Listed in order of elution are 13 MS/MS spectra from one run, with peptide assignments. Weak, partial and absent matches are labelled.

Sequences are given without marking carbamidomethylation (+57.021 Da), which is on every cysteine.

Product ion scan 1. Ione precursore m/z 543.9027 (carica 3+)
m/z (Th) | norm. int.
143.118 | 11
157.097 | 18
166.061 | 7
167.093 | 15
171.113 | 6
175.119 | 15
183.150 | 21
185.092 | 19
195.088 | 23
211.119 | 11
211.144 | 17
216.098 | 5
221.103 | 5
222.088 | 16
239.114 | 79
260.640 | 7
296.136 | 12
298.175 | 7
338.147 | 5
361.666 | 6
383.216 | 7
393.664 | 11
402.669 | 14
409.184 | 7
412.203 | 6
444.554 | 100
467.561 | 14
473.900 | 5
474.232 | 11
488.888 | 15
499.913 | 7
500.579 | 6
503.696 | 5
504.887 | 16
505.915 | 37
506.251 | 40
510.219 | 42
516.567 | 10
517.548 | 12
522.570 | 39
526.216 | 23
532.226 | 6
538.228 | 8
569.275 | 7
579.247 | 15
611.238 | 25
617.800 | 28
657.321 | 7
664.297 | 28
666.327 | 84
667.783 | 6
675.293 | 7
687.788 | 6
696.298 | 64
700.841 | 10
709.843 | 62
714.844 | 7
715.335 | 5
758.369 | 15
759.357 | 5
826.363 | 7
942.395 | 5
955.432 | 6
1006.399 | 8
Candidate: THGISQSDEHESM(+15.99)R
Est. probability: 99%
Theoretical neutral mass: 1628.6849 Da
Precursor mass error: +0.8 ppm
Peak identities:
m/z 239.114: b2+
m/z 696.298: y12++
m/z 510.219: y13+++
m/z 522.570: precursor-CH4SO+++
m/z 664.297: y12-CH4SO++
m/z 611.238: y10++
m/z 175.119: y1+
m/z 579.247: y10-CH4SO++
m/z 402.669: y6++
m/z 296.136: b3+
m/z 393.664: y6-H2O++
m/z 474.232: y4-CH4SO+
m/z 211.119: a2+
m/z 538.228: y4+
m/z 1006.399: y8+
m/z 826.363: b8+
m/z 675.293: y5+
m/z 409.184: y3+
m/z 687.788: y12-NH3++
m/z 667.783: y11++
m/z 221.103: b2-H2O+
m/z 942.395: y8-CH4SO+
m/z 503.696: y8++
m/z 338.147: y5++

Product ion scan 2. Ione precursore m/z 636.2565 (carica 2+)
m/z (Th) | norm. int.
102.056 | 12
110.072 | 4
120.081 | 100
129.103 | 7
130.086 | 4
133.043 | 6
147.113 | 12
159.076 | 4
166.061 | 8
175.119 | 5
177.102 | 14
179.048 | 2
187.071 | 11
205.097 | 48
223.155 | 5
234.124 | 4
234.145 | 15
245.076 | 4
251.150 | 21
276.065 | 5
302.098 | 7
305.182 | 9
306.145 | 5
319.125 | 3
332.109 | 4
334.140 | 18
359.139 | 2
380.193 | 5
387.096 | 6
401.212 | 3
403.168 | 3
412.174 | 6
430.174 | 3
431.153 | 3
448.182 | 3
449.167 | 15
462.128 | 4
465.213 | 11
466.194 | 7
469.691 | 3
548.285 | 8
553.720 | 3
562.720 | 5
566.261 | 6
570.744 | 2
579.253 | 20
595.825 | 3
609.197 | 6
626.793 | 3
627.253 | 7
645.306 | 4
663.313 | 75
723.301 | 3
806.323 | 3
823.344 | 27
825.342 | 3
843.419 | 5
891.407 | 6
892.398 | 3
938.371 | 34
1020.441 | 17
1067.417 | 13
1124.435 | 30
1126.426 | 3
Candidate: FGEDCPTCASK
Est. probability: 99%
Theoretical neutral mass: 1270.4958 Da
Precursor mass error: +2.1 ppm
Peak identities:
m/z 120.081: F immonium
m/z 663.313: y6+
m/z 205.097: b2+
m/z 938.371: y8+
m/z 1124.435: y10+
m/z 823.344: y7+
m/z 334.140: b3+
m/z 234.145: y2+
m/z 449.167: b4+
m/z 177.102: a2+
m/z 1067.417: y9+
m/z 102.056: E immonium
m/z 147.113: y1+
m/z 465.213: y4+
m/z 187.071: internal-GE
m/z 305.182: y3+
m/z 627.253: precursor-H2O++
m/z 302.098: internal-GED
m/z 129.103: y1-H2O+
m/z 133.043: C(cam) immonium
m/z 609.197: b5+
m/z 412.174: y7++
m/z 566.261: y5+
m/z 276.065: internal-DC
m/z 562.720: y10++
m/z 306.145: a3+
m/z 645.306: y6-H2O+
m/z 159.076: internal-AS
m/z 130.086: y1-NH3+
m/z 245.076: internal-ED
m/z 462.128: internal-GEDC
m/z 448.182: y4-NH3+
m/z 806.323: y7-NH3+
m/z 553.720: y10-H2O++
m/z 431.153: b4-H2O+
m/z 430.174: internal-PTCA
m/z 469.691: y8++
m/z 403.168: y7-H2O++
m/z 359.139: internal-CPT

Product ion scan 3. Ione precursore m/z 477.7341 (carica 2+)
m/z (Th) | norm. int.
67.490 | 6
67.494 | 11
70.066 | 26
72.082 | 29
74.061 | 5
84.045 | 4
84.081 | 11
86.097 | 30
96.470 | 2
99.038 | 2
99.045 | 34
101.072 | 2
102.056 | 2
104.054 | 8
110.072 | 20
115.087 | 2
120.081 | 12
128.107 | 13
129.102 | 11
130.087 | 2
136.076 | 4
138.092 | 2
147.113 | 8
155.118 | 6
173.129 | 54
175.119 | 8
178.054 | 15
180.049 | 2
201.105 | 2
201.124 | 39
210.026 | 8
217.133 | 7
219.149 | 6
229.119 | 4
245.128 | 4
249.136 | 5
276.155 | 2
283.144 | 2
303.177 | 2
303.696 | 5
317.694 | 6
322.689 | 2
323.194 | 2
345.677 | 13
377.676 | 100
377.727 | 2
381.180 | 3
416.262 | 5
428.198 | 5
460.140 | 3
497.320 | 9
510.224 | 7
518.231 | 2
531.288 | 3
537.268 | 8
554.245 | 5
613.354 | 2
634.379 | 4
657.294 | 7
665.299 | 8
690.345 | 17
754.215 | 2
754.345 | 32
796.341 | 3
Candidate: VTPFESM(+15.99)K
Est. probability: 99%
Theoretical neutral mass: 953.4528 Da
Precursor mass error: +0.9 ppm
Peak identities:
m/z 377.676: y6++
m/z 173.129: a2+
m/z 201.124: b2+
m/z 754.345: y6+
m/z 72.082: V immonium
m/z 70.066: P immonium
m/z 690.345: y6-CH4SO+
m/z 345.677: y6-CH4SO++
m/z 120.081: F immonium
m/z 129.102: y1-H2O+
m/z 84.081: K-NH3 immonium
m/z 147.113: y1+
m/z 104.054: M immonium
m/z 657.294: y5+
m/z 217.133: internal-PF-CO
m/z 510.224: y4+
m/z 428.198: y7++
m/z 74.061: T immonium
m/z 245.128: internal-PF
m/z 84.045: E-H2O immonium
m/z 381.180: y3+
m/z 130.087: y1-NH3+
m/z 102.056: E immonium

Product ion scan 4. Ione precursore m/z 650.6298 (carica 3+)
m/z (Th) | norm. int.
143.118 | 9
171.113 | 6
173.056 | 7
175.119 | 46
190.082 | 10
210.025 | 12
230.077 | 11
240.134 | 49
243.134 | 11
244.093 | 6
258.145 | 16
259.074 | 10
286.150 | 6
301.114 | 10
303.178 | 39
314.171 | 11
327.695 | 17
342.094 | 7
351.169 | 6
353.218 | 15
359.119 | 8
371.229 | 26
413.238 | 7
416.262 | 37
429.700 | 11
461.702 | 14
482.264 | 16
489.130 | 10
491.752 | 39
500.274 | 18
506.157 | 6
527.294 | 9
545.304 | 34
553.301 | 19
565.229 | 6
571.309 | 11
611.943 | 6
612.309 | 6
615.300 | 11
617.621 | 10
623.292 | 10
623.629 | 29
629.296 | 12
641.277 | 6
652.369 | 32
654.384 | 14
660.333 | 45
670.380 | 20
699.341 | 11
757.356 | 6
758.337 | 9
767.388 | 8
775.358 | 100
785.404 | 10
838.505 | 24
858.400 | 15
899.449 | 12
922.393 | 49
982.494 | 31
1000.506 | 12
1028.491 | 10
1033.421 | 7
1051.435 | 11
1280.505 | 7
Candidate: EKIEAVDNEM(+15.99)DDELQR
Est. probability: 99%
Theoretical neutral mass: 1948.8684 Da
Precursor mass error: -0.4 ppm
Peak identities:
m/z 775.358: y6+
m/z 240.134: b2-H2O+
m/z 922.393: y7+
m/z 175.119: y1+
m/z 660.333: y5+
m/z 303.178: y2+
m/z 416.262: y3+
m/z 545.304: y4+
m/z 652.369: b6-H2O+
m/z 371.229: b3+
m/z 670.380: b6+
m/z 553.301: b5-H2O+
m/z 500.274: b4+
m/z 482.264: b4-H2O+
m/z 258.145: b2+
m/z 353.218: b3-H2O+
m/z 858.400: y7-CH4SO+
m/z 461.702: y7++
m/z 899.449: b8+
m/z 629.296: precursor-CH4SO+++
m/z 230.077: internal-DN
m/z 243.134: internal-IE
m/z 429.700: y7-CH4SO++
m/z 1051.435: y8+
m/z 571.309: b5+
m/z 314.171: internal-IEA
m/z 785.404: b7+
m/z 1028.491: b9+
m/z 527.294: y4-H2O+
m/z 758.337: y6-NH3+
m/z 143.118: internal-AV-CO
m/z 359.119: internal-DNE
m/z 767.388: b7-H2O+
m/z 413.238: internal-IEAV
m/z 1280.505: y10+
m/z 1033.421: y8-H2O+
m/z 244.093: internal-NE
m/z 286.150: y2-NH3+
m/z 171.113: internal-AV
m/z 506.157: internal-DNEM(+15.99)

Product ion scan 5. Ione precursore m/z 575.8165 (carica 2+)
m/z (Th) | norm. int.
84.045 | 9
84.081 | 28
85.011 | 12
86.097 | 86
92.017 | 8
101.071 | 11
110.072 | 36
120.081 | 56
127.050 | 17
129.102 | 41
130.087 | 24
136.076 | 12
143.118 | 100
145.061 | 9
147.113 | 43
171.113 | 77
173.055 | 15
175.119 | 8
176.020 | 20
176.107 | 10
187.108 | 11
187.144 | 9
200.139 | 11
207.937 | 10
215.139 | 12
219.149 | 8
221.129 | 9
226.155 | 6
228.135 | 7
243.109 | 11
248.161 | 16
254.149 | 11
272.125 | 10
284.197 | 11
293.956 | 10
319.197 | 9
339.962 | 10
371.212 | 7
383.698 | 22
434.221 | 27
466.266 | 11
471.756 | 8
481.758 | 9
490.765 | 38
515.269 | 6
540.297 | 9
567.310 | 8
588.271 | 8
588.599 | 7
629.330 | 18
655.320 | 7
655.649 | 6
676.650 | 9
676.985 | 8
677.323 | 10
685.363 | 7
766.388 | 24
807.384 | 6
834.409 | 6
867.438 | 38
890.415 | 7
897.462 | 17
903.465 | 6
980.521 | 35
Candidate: AVLTHYFATK
Est. probability: 99%
Theoretical neutral mass: 1149.6182 Da
Precursor mass error: +0.2 ppm
Peak identities:
m/z 143.118: a2+
m/z 86.097: L/I immonium
m/z 171.113: b2+
m/z 120.081: F immonium
m/z 147.113: y1+
m/z 129.102: y1-H2O+
m/z 490.765: y8++
m/z 867.438: y7+
m/z 110.072: H immonium
m/z 980.521: y8+
m/z 84.081: K-NH3 immonium
m/z 434.221: y7++
m/z 130.087: y1-NH3+
m/z 766.388: y6+
m/z 383.698: y6++
m/z 629.330: y5+
m/z 248.161: y2+
m/z 136.076: Y immonium
m/z 215.139: internal-LT
m/z 284.197: b3+
m/z 466.266: y4+
m/z 187.144: internal-LT-CO
m/z 540.297: y9++
m/z 319.197: y3+
m/z 481.758: y8-H2O++
m/z 685.363: b6+
m/z 903.465: b8+

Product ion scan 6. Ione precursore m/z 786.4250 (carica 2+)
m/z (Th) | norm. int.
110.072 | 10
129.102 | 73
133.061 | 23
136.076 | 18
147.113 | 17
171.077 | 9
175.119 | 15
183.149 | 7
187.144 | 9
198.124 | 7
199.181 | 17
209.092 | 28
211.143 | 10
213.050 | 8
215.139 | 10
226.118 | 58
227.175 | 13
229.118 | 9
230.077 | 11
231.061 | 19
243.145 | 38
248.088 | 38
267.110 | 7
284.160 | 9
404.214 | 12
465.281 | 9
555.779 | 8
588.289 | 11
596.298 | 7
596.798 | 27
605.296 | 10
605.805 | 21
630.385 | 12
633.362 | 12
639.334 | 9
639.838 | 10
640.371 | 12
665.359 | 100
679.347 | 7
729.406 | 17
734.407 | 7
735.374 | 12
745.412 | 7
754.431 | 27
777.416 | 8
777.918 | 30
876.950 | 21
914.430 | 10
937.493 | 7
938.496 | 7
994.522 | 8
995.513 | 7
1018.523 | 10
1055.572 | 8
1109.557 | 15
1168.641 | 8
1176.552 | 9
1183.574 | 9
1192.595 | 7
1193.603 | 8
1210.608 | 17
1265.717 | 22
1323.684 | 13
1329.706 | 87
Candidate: NKPLM(+15.99)QVDLLGAEK
Est. probability: 98%
Theoretical neutral mass: 1570.8389 Da
Precursor mass error: -2.2 ppm
Peak identities:
m/z 665.359: y12++
m/z 1329.706: y12+
m/z 129.102: y1-H2O+
m/z 226.118: b2-NH3+
m/z 243.145: b2+
m/z 777.918: precursor-NH3++
m/z 754.431: precursor-CH4SO++
m/z 1265.717: y12-CH4SO+
m/z 147.113: y1+
m/z 729.406: y13++
m/z 633.362: y12-CH4SO++
m/z 404.214: y4+
m/z 630.385: y6+
m/z 777.416: precursor-H2O++
m/z 1168.641: b10+
m/z 1055.572: y10-CH4SO+
m/z 745.412: y7+

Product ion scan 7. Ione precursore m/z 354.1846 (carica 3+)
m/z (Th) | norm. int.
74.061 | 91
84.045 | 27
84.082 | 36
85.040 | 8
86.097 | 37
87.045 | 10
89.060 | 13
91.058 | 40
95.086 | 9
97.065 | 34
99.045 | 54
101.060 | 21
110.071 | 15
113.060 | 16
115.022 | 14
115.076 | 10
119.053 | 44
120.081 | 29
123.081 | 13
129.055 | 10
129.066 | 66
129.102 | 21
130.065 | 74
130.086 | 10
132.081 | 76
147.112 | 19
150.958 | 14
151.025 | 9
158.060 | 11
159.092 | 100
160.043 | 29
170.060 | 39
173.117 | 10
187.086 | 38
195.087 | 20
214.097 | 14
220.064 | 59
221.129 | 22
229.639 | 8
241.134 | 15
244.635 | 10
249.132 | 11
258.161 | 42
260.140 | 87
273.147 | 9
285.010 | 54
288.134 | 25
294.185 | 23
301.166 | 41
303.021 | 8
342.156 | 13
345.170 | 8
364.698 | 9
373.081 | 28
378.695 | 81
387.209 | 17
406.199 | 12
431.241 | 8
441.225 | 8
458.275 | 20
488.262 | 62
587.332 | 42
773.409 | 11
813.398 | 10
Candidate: TWWVGHFK
Est. probability: 99%
Theoretical neutral mass: 1059.5290 Da
Precursor mass error: +2.8 ppm
Peak identities:
m/z 159.092: W immonium
m/z 74.061: y1++
m/z 260.140: a2+
m/z 378.695: y6-NH3++
m/z 488.262: y4+
m/z 587.332: y5+
m/z 84.082: K-NH3 immonium
m/z 120.081: F immonium
m/z 288.134: b2+
m/z 294.185: y2+
m/z 129.102: y1-H2O+
m/z 147.112: y1+
m/z 387.209: y6++
m/z 110.071: H immonium
m/z 342.156: internal-GHF
m/z 773.409: y6+
m/z 130.086: y1-NH3+
m/z 244.635: y4++
m/z 431.241: y3+
m/z 441.225: internal-VGHF

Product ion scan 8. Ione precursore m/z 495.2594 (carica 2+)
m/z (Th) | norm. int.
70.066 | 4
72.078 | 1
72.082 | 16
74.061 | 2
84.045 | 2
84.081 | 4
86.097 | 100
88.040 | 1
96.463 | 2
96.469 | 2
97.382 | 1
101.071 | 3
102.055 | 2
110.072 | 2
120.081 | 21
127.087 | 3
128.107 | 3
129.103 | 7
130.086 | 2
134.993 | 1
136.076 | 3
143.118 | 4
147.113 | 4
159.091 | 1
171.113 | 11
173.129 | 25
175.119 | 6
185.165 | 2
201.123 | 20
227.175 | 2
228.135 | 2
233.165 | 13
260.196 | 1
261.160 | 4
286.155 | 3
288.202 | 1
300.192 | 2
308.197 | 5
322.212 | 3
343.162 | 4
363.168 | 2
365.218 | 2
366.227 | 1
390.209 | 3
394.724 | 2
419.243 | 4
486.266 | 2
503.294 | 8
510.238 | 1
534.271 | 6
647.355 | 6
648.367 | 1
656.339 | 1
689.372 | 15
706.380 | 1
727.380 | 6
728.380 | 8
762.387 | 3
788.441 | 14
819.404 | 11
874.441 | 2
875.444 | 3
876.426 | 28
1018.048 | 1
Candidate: LGGDLDMLR
Est. probability: 99%
Theoretical neutral mass: 988.5012 Da
Precursor mass error: +3.1 ppm
Peak identities:
m/z 86.097: L/I immonium
m/z 876.426: y8+
m/z 171.113: b2+
m/z 819.404: y7+
m/z 534.271: y4+
m/z 175.119: y1+
m/z 647.355: y5+
m/z 419.243: y3+
m/z 343.162: b4+
m/z 143.118: a2+
m/z 762.387: y6+
m/z 228.135: b3+
m/z 288.202: y2+
m/z 88.040: D immonium

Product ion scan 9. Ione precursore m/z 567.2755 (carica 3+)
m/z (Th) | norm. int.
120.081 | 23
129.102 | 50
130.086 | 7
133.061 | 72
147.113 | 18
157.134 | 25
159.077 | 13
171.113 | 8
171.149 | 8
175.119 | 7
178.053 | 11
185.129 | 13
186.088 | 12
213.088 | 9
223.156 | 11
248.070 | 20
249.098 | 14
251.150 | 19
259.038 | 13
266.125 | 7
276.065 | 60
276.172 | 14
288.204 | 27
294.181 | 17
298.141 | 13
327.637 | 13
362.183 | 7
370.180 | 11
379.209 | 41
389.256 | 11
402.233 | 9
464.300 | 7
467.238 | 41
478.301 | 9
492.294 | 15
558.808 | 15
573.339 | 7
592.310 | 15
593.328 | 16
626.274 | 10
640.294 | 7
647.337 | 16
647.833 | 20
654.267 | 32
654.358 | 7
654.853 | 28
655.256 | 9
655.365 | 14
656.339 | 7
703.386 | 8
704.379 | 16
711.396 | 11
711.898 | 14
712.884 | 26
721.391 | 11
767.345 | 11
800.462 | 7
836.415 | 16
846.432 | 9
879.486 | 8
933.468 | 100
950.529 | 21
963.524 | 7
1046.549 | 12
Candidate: DCIQHIPDQDALFK
Est. probability: 99%
Theoretical neutral mass: 1698.8036 Da
Precursor mass error: +0.7 ppm
Peak identities:
m/z 933.468: y8+
m/z 276.065: b2+
m/z 129.102: y1-H2O+
m/z 467.238: y8++
m/z 379.209: internal-IQH
m/z 654.267: b5+
m/z 712.884: y12++
m/z 157.134: internal-AL-CO
m/z 120.081: F immonium
m/z 647.833: y11-H2O++ M+1
m/z 248.070: a2+
m/z 251.150: internal-HI
m/z 147.113: y1+
m/z 294.181: y2+
m/z 836.415: y7+
m/z 593.328: y5+
m/z 647.337: y11-H2O++
m/z 492.294: internal-IQHI
m/z 592.310: y10++
m/z 276.172: y2-H2O+
m/z 327.637: b5++
m/z 185.129: internal-AL
m/z 1046.549: y9+
m/z 223.156: internal-HI-CO
m/z 721.391: y6+
m/z 767.345: b6+
m/z 389.256: y3-H2O+
m/z 626.274: a5+
m/z 213.088: internal-PD
m/z 478.301: y4+
m/z 640.294: internal-PDQDAL
m/z 656.339: y11++
m/z 130.086: y1-NH3+
m/z 266.125: internal-QH

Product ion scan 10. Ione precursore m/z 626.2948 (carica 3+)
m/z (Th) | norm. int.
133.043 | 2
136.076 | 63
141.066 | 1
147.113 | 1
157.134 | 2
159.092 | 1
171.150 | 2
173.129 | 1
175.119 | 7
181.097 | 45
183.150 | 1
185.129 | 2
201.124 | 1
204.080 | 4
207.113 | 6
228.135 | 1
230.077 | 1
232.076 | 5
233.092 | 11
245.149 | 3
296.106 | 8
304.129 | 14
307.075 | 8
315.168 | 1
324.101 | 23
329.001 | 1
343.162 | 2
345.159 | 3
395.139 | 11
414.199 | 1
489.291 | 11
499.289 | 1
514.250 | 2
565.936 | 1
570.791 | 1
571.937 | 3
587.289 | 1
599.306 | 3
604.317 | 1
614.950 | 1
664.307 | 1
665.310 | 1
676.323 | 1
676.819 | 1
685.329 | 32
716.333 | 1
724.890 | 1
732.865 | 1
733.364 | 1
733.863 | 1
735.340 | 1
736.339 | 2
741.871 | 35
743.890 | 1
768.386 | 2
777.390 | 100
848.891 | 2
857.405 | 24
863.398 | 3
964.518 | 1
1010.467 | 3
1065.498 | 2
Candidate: YCALDGGIFFEDGTRR
Est. probability: 75%
Other possibilities: YCAIDGGIFFEDGTRR [25%]
Leucine and isoleucine cannot be told apart here.
Peak identities (first sequence):
m/z 777.390: y14++
m/z 136.076: Y immonium
m/z 741.871: y13++
m/z 685.329: y12++
m/z 857.405: y15++
m/z 324.101: b2+
m/z 489.291: y4+
m/z 395.139: b3+
m/z 296.106: a2+
m/z 175.119: y1+
m/z 232.076: internal-CA
m/z 204.080: internal-CA-CO
m/z 1010.467: y8-NH3+
m/z 599.306: y10++
m/z 245.149: y4++
m/z 571.937: y15+++
m/z 345.159: internal-CAL
m/z 863.398: y7-NH3+
m/z 848.891: y15-NH3++
m/z 133.043: C(cam) immonium
m/z 157.134: internal-AL-CO
m/z 768.386: y14-H2O++
m/z 514.250: y8++
m/z 185.129: internal-AL
m/z 343.162: internal-LDGG
m/z 587.289: y5-NH3+
m/z 676.819: y12-NH3++
m/z 604.317: y5+
m/z 733.364: y6+
m/z 570.791: y9++
m/z 676.323: y12-H2O++
m/z 716.333: y6-NH3+
m/z 230.077: internal-DGG
m/z 732.865: y13-H2O++
m/z 228.135: internal-GGI

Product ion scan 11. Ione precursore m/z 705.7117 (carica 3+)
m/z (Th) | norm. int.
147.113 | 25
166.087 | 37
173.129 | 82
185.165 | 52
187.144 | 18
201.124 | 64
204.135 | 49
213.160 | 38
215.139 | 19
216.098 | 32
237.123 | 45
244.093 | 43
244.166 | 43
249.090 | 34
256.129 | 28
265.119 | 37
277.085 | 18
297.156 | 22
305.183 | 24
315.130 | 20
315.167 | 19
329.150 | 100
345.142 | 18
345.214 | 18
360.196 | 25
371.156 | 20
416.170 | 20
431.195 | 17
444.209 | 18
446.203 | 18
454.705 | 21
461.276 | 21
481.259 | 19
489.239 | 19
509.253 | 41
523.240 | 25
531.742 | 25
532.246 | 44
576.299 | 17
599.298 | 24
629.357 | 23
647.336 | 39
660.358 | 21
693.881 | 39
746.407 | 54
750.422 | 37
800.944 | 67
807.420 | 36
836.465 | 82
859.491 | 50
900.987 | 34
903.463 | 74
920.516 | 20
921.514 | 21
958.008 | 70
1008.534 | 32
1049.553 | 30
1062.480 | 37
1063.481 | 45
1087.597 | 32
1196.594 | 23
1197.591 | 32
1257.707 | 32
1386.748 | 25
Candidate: VTNEATIEGLEVIVADKEGK
Est. probability: 99%
Theoretical neutral mass: 2114.1107 Da
Precursor mass error: +1.2 ppm
Peak identities:
m/z 836.465: y16++
m/z 173.129: a2+
m/z 958.008: y18++
m/z 800.944: y15++
m/z 201.124: b2+
m/z 746.407: y7+
m/z 185.165: internal-VI-CO
m/z 859.491: y8+
m/z 204.135: y2+
m/z 244.093: internal-NE
m/z 693.881: y13++
m/z 647.336: y6+
m/z 213.160: internal-VI
m/z 750.422: y14++
m/z 900.987: y17++
m/z 1008.534: y19++
m/z 1087.597: y10+
m/z 216.098: internal-TN
m/z 1257.707: y12+
m/z 147.113: y1+
m/z 1386.748: y13+
m/z 629.357: y12++
m/z 297.156: b3-H2O+
m/z 461.276: y4+
m/z 315.130: internal-NEA
m/z 215.139: internal-TI
m/z 315.167: b3+
m/z 345.142: internal-TNE
m/z 444.209: b4+
m/z 187.144: internal-TI-CO
m/z 576.299: y5+

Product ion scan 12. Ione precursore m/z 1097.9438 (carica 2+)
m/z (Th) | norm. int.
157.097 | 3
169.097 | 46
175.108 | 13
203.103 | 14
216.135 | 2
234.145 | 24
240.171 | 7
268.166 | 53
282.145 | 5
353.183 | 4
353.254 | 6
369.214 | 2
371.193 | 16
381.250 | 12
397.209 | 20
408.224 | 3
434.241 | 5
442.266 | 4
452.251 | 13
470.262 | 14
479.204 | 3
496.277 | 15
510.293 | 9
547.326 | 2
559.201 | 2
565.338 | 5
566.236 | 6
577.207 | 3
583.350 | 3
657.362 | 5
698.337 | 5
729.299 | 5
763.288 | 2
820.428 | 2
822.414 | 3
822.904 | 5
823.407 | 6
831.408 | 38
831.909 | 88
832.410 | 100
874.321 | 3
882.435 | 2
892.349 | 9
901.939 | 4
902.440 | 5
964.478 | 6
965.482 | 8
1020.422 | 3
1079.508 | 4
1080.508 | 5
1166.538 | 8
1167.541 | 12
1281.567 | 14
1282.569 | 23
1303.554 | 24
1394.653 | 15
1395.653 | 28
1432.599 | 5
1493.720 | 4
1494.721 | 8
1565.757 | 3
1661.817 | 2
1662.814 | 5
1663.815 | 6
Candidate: TSADSDWEPWQYYSGSCR
Est. probability: 90%
Theoretical neutral mass: 2193.8698 Da
Precursor mass error: +1.5 ppm
Peak identities:
m/z 1303.554: y10+
m/z 566.236: y5+
m/z 729.299: y6+
m/z 1432.599: y11+
m/z 577.207: b6+
m/z 874.321: b8-H2O+
m/z 1020.422: y8+
m/z 479.204: y4+
m/z 559.201: b6-H2O+
m/z 763.288: b7+

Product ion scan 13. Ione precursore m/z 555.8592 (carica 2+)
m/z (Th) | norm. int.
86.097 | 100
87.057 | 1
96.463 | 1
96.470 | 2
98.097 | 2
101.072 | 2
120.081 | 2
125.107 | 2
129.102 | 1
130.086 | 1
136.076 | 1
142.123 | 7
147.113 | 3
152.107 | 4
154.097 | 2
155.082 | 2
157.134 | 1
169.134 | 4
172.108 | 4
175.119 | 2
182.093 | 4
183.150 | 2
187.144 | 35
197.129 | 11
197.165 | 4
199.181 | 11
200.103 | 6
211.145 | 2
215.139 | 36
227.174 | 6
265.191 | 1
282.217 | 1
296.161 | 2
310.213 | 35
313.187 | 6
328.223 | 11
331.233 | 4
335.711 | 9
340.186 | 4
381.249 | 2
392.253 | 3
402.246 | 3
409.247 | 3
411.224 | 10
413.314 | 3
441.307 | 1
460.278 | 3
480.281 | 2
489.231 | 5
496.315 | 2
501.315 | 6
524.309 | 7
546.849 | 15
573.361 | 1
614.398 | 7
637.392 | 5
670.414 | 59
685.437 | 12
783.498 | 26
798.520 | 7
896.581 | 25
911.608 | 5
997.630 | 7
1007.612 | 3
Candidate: LTILPLEAIK
Est. probability: 99%
Theoretical neutral mass: 1109.7060 Da
Precursor mass error: -1.9 ppm
Peak identities:
m/z 86.097: L/I immonium
m/z 670.414: y6+
m/z 215.139: b2+
m/z 187.144: a2+
m/z 310.213: b3-H2O+
m/z 783.498: y7+
m/z 896.581: y8+
m/z 197.129: b2-H2O+
m/z 199.181: internal-IL-CO
m/z 328.223: b3+
m/z 411.224: internal-PLEA
m/z 335.711: y6++
m/z 997.630: y9+
m/z 524.309: internal-PLEAI
m/z 227.174: internal-IL
m/z 340.186: internal-PLE
m/z 331.233: y3+
m/z 147.113: y1+
m/z 460.278: y4+
m/z 413.314: a4+
m/z 392.253: y7++
m/z 211.145: internal-LP
m/z 183.150: internal-LP-CO
m/z 129.102: y1-H2O+
m/z 441.307: b4+
m/z 130.086: y1-NH3+
m/z 573.361: y5+

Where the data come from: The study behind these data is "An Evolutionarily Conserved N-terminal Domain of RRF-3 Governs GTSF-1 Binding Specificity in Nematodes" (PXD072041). Species listed for the study: Caenorhabditis briggsae and Pristionchus pacificus. Gravid adult lysate immunoprecipitation; short SDS-PAGE run, in-gel trypsin digestion, StageTip desalting; nano-LC C18 94 min gradient on Q Exactive Plus, top 10 data-dependent acquisition, label-free quantification with MaxQuant. Experimental condition: material: whole animals (gravid adults); genotype: wild type; treatment: IgG control (rabbit IgG); time: adult; extract: immunoprecipitation. Proteins were digested with trypsin. Setup: Q Exactive Plus, HCD.